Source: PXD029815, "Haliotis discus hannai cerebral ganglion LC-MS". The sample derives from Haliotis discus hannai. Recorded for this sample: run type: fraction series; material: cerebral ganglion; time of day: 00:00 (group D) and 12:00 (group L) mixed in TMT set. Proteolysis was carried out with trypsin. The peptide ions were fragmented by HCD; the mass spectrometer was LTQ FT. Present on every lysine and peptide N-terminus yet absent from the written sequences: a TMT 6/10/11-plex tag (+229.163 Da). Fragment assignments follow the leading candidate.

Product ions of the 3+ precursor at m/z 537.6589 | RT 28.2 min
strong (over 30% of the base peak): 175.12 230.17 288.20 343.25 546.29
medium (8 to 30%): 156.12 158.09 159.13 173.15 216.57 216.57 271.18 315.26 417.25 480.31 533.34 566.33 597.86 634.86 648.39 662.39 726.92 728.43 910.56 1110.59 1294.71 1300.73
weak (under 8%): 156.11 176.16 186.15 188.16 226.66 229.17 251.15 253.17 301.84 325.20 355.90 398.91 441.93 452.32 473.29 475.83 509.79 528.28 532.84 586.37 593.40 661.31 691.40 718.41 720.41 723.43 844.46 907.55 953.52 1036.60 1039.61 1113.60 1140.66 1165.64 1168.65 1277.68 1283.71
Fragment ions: 175.12: y1+ +R; 288.20: y2+ +I; 417.25: y3+ +E; 546.29: y4+ +E; 661.31: y5+ +D; 509.79: y6++ +K; 566.33: y7++ +L; 634.86: y8++ +H; 343.25: b1+ +L; 480.31: b2+ +H; 593.40: b3+ +L; 475.83: b4++ +K; 533.34: b5++ +D; 597.86: b6++ +E; 662.39: b7++ +E; 158.09: y1-NH3+; 271.18: y2-NH3+; 528.28: y4-H2O+; 315.26: a1+; 452.32: a2+; 251.15: internal HL; 473.29: internal KD; 586.37: internal LKD; 723.43: internal HLKD; 230.17: intact tag
Best match: LHLKDEEIR (firm)
Monoisotopic mass: 1609.9557 Da | Matched intensity: 63% | Bond coverage: 8 of 8 | Peptide ends: one end was not made by the enzyme | Order taken from the database: none